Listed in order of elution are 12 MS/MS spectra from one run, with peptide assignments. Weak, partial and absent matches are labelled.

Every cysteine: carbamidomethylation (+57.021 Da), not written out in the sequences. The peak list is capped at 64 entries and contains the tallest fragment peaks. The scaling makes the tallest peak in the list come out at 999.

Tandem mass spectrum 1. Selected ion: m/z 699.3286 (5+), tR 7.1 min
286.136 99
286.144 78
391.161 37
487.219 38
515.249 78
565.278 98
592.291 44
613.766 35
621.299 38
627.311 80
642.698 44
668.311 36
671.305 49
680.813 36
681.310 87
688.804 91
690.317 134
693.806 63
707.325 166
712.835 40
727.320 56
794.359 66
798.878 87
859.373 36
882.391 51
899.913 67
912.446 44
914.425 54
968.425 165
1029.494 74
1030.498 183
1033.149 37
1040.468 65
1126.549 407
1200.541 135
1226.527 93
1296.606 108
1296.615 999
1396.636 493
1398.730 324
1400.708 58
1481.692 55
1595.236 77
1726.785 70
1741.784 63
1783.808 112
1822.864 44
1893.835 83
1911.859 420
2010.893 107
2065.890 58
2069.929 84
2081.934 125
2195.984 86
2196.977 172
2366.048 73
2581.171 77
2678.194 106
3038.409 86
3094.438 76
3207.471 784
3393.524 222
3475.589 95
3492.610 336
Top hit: no peptide assigned

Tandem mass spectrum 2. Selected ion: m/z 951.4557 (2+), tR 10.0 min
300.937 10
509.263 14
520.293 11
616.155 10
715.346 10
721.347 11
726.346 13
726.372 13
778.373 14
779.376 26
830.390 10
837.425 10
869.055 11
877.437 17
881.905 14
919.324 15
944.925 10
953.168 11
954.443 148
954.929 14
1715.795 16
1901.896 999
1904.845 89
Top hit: no peptide assigned

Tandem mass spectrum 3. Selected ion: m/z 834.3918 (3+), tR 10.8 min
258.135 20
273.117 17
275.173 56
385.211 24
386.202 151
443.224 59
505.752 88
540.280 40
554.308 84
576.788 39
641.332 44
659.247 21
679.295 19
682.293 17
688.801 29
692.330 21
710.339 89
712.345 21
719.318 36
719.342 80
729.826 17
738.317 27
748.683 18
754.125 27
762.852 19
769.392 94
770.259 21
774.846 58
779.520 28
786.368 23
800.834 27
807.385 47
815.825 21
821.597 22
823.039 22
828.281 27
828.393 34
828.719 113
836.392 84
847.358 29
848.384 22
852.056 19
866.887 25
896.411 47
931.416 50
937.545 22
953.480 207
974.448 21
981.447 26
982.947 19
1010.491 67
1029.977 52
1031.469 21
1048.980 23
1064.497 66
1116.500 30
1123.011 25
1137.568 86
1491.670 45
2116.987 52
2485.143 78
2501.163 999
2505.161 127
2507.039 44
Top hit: none found

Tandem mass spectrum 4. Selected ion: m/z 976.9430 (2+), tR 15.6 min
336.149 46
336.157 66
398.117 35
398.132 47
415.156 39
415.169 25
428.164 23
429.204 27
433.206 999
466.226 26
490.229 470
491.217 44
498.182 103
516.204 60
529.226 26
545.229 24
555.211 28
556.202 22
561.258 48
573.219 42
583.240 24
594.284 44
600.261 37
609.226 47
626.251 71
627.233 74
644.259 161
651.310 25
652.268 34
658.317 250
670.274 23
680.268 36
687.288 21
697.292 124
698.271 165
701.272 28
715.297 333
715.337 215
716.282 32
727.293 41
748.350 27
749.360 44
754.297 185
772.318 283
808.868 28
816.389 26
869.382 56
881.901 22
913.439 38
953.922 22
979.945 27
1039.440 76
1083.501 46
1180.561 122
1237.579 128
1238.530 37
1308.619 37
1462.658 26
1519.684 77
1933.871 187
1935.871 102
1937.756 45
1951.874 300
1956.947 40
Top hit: unidentified

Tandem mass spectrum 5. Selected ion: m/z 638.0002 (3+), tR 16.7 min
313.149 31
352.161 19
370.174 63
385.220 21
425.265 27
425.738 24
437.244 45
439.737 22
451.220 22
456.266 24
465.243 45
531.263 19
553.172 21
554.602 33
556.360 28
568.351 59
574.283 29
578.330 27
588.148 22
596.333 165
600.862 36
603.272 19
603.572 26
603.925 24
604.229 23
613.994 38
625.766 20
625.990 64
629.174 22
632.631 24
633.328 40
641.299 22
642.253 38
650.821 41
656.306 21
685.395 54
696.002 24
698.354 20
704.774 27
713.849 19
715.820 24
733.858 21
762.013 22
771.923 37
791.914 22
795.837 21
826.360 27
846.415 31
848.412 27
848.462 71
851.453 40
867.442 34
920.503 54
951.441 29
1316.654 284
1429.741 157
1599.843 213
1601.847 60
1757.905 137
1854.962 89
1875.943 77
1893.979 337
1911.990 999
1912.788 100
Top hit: no peptide assigned

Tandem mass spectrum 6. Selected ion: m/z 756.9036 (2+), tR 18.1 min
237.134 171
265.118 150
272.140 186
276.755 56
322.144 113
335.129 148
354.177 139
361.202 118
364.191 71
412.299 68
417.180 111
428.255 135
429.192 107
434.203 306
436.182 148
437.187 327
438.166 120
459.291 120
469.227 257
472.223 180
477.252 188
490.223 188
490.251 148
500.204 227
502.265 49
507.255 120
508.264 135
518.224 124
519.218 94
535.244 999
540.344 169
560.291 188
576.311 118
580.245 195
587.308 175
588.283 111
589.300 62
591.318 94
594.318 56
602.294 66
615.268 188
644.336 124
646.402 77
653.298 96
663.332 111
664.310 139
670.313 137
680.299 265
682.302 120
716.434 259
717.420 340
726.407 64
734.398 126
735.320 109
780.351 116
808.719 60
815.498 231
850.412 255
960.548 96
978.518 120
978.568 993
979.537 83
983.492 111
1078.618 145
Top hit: unassigned

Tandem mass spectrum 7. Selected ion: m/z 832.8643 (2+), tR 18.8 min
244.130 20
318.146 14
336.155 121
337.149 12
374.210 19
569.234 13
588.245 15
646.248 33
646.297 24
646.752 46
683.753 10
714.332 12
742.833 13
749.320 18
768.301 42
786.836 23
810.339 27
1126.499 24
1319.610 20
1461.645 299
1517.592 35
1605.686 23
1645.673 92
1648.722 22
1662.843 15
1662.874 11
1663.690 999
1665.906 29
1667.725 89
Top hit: not identified

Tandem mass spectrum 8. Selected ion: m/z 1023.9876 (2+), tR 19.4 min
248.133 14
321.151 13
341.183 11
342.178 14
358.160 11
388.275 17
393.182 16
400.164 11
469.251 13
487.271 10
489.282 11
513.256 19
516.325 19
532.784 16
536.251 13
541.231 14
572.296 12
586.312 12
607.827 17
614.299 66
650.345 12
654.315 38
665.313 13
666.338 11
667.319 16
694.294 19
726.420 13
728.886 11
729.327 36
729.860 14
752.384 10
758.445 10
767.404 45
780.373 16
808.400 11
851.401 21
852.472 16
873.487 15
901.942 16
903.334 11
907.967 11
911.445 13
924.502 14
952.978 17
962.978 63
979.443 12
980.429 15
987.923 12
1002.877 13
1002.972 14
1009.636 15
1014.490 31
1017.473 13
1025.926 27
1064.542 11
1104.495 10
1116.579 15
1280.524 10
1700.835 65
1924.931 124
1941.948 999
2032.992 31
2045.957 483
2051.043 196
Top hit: MNTPPILSQEELGCAMQK (prob. 0.50)
Ion assignments: 694.294 is y6 | 1700.835 is y15 | 654.315 is b6 | 767.404 is b7

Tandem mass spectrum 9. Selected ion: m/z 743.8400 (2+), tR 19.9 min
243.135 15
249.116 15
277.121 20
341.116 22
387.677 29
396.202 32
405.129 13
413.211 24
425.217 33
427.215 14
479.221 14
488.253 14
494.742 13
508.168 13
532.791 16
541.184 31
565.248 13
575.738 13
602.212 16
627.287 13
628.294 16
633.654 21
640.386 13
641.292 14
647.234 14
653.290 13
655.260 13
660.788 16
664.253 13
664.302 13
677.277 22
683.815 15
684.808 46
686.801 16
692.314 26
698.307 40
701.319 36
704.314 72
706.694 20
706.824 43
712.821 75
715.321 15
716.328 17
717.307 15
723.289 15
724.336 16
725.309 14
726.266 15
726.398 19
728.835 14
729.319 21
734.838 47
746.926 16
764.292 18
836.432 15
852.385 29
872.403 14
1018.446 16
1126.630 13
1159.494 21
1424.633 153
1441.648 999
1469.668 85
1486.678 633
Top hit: no reliable match

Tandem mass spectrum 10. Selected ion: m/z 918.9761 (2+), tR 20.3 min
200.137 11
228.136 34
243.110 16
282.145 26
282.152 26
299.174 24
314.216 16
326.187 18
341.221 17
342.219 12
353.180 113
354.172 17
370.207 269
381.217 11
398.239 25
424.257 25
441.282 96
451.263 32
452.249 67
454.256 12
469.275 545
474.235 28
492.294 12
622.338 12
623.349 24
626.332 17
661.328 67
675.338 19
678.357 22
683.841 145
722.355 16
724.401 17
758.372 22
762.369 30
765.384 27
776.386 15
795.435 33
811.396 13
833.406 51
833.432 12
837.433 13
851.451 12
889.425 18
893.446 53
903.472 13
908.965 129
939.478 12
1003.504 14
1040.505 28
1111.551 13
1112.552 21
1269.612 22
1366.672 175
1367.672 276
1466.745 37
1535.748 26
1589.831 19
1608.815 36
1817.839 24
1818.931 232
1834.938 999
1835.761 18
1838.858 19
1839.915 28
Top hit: unidentified
A peptide near this m/z would explain some peaks: QVAAVPGTAFGASGEGFLR/2 at m/z 917.97, with 228.136 is b2 | 370.207 is b4 | 469.275 is b5 | 492.294 is y4 | 623.349 is b7 | 678.357 is y6 | 724.401 is b8 | 765.384 is y7 | 795.435 is b9 | 893.446 is y9 | 1111.551 is y11 | 1366.672 is y14

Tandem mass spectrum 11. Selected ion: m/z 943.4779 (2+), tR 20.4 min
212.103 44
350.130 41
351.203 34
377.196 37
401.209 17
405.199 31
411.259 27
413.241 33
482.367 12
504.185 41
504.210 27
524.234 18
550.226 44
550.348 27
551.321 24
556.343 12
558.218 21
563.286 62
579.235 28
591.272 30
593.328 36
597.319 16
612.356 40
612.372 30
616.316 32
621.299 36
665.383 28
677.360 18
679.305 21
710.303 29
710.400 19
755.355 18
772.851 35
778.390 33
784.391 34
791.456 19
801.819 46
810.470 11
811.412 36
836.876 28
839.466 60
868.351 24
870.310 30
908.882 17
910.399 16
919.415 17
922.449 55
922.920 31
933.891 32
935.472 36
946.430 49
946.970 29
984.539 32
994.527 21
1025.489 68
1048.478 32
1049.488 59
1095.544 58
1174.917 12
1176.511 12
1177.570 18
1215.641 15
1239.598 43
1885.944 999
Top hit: no confident match

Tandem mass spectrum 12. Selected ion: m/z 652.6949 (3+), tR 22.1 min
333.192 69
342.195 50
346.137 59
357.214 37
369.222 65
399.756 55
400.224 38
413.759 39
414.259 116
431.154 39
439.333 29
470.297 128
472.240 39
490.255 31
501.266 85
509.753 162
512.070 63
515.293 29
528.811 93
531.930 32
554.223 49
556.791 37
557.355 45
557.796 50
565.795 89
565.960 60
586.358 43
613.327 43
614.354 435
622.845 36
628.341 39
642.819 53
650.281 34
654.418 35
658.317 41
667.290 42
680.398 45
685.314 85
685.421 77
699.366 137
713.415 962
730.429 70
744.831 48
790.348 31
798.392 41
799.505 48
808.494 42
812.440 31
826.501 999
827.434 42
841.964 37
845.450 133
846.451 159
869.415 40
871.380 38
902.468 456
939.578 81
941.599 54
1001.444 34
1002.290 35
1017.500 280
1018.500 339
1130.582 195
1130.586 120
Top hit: unknown
A peptide near this m/z would explain some peaks: KAETAIVLLDGNGNIIWK/3 at m/z 652.37, with 333.192 is y2 | 501.266 is b5 | 614.354 is b6 | 713.415 is b7 | 730.429 is y6 | 826.501 is b8

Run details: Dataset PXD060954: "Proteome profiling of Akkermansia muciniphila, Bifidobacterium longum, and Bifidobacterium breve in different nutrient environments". The sample was obtained from Akkermansia muciniphila ATCC BAA-835. Conditions of this sample: strain: ATCC BAA-835; treatment: monoculture; medium: BHI base medium; material: cell pellet; time: 24 h. Proteins were cut into peptides with trypsin. Instrument | timsTOF Pro.